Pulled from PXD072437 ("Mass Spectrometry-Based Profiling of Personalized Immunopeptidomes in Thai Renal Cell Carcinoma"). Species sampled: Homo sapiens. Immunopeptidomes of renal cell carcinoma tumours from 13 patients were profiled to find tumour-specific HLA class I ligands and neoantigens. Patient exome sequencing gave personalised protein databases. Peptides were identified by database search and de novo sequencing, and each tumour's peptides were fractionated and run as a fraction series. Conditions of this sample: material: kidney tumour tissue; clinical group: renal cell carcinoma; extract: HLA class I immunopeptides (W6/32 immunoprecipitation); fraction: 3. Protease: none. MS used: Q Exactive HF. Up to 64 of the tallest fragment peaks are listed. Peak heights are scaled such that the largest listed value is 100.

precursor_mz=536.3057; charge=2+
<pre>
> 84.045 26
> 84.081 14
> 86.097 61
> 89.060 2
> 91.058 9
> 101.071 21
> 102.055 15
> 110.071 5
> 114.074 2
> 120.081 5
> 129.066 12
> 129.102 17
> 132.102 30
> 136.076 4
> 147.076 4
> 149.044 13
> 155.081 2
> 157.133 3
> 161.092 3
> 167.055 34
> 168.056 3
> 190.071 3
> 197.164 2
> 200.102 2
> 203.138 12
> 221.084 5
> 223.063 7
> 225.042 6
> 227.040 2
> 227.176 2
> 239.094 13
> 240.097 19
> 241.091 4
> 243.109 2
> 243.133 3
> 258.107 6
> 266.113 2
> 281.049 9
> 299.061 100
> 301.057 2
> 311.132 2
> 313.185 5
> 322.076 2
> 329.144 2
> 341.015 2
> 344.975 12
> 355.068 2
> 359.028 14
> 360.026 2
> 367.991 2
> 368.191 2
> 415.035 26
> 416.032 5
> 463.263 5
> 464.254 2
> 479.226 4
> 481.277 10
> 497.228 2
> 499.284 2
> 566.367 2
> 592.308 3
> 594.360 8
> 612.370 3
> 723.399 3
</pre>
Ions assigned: 84.045 immonium E-H2O; 84.081 immonium K-NH3; 86.097 immonium L/I; 101.071 immonium Q; 102.055 a1; 132.102 y1; 203.138 y2; 240.097 b2-H2O; 258.107 b2; 311.132 int EQA-H2O; 313.185 y3-H2O; 329.144 int EQA; 368.191 b3-H2O; 481.277 b4-H2O; 499.284 b4; 594.360 b5-H2O; 612.370 b5; 723.399 b6-H2O
ID: EQKLLEQAL
Posterior probability: 99%
Modified residues: none
Share of listed intensity explained: 40%
Bond coverage: 5 of 8
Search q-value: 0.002
From protein: DnaJ homolog subfamily C member 2 (DNAJC2, Q99543)
Location: 558-566
Observed mass: 1070.597 Da
Residues whose order the peaks leave open: E1-Q2, K3-L4, E6-Q7